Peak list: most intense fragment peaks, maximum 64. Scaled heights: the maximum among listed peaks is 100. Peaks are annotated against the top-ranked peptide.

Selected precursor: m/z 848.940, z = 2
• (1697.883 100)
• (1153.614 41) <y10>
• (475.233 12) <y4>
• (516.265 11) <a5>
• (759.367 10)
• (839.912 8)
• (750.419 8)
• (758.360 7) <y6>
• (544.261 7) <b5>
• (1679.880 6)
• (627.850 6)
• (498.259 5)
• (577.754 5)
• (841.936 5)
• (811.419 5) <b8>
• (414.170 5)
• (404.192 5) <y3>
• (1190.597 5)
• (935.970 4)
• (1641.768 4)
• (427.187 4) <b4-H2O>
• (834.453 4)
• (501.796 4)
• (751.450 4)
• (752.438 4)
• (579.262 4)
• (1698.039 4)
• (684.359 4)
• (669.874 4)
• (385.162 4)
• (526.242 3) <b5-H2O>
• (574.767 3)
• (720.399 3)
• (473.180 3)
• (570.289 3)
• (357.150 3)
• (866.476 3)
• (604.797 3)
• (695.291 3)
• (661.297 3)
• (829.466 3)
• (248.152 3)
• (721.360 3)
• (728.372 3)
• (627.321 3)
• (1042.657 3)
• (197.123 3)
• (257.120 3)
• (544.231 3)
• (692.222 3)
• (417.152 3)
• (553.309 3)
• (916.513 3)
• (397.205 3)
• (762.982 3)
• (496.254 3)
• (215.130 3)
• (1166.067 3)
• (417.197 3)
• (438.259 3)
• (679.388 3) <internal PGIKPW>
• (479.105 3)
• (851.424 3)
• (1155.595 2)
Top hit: LEDSVPGIKPWAPC[Carbamidomethyl]K, 90%
PTMs: carbamidomethylation on C14; Backbone bonds with an ion: 5 of 14; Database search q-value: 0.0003; Observed mass: 1695.865 Da; Order not fixed by the main ion series: L1-V5, P6-I8, P10-W11, P13-K15

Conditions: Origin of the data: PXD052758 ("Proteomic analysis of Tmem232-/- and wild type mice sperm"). The sample was obtained from Mus musculus. The sample: material: sperm from caudal epididymis; time: 8 weeks old; multiplexed genotypes: Tmem232 knockout and wild type. The sample was digested using trypsin. Acquisition instrument: timsTOF Pro. The software merged each recognised isotope cluster into one peak at charge 1.